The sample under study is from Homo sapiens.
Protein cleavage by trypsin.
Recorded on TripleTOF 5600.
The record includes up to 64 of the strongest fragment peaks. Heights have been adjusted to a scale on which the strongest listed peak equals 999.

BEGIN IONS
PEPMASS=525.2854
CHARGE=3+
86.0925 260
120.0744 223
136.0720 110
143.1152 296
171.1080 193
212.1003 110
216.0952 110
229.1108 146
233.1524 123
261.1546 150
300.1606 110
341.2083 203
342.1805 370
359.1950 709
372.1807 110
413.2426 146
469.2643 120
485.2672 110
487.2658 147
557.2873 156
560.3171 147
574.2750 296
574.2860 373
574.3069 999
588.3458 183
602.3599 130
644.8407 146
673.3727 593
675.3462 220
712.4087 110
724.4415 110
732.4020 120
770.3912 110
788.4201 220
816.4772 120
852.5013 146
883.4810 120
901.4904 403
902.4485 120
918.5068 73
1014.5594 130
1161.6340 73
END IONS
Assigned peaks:
487.27,y4+
574.29,y5+
673.37,y6+
1014.56,y9+
1161.63,y10+
300.16,b3+
413.24,b4+
560.32,b5+
788.42,b7+
901.49,b8+
342.18,y3-NH3+
469.26,y4-H2O+
883.48,b8-H2O+
143.12,a2+
Sequence: GLELFLDLVSQPSR (very high)
Molecular formula: C71H116N18O22
Precursor mass error: -10.7 ppm
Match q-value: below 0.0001
Neutral mass: 1572.834 Da
Stretches of unproven order: G1-E3, L6-D7, Q11-R14